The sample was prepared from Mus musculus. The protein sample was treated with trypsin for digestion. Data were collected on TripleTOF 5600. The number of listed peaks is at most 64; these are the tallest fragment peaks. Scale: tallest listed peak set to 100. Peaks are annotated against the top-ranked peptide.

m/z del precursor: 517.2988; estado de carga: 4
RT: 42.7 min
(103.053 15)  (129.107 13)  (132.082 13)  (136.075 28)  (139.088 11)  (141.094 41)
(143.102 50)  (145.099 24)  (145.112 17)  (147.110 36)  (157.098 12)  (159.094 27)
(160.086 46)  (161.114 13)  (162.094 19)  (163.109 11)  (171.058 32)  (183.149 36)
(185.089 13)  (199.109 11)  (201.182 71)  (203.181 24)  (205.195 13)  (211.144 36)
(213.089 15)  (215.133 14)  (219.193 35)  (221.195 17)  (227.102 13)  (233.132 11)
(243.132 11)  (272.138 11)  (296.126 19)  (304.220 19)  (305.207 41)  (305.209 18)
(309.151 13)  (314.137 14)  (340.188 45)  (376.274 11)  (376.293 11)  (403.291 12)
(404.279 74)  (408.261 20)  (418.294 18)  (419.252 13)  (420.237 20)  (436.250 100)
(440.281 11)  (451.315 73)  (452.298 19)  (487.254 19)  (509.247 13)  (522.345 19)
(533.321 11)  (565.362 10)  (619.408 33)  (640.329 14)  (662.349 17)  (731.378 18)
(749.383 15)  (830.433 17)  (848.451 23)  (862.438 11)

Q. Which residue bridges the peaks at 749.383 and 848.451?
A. Observed 99.068, residue mass 99.068, matched to valine (V).

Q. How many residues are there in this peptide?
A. It has 13 residues.

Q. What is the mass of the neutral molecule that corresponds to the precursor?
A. The neutral mass is 2065.166 Da, from (m/z − 1.00728) × 4.

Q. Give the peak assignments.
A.
| m/z | ion |
|---|---|
| 305.209 | cleaved tag |
| 340.188 | internal PLE |
| 408.261 | a1 |
| 436.250 | b1 |
| 440.281 | y5^2+ |
| 451.315 | y1 |
| 487.254 | internal PLEF |
| 522.345 | y2 |
| 619.408 | y3 |
| 662.349 | b3 |
| 731.378 | b4-H2O |
| 749.383 | b4 |
| 830.433 | b5-H2O |
| 848.451 | b5 |

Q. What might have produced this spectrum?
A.
1) (+304.21)-MPESVPLEFIPAK(+304.21), 0.99

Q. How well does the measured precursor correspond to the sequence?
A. m/z calculated: 517.3009. Resulting error: -4.0 ppm.

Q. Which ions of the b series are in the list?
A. b1, b3, b4 and b5.

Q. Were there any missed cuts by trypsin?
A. No.

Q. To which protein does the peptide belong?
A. Nucleolar complex protein 4 homolog (Noc4l, Q8BHY2), residues 487 to 499.